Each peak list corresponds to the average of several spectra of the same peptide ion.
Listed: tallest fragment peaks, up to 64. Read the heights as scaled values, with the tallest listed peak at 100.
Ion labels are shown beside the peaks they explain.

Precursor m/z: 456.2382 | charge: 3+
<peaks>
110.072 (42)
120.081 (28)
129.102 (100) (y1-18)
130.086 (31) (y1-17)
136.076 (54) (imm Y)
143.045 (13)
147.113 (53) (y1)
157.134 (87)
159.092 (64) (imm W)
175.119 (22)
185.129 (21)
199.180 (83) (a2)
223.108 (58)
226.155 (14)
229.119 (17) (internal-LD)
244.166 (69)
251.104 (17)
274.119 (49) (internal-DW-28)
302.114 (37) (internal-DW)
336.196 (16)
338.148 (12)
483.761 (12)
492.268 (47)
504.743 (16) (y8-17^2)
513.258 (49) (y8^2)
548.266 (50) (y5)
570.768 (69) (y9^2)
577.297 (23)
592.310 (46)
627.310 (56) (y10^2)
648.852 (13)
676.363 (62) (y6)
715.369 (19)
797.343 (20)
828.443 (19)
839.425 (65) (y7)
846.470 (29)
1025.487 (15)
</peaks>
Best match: ILDWYKANTDK
Probability correct: 99%
Calculated mass: 1365.6929 Da
Explained intensity: 57%
Order not shown by the fragments: A7-D10

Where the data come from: The sample under study is from Escherichia coli. Fragment ions were generated by HCD.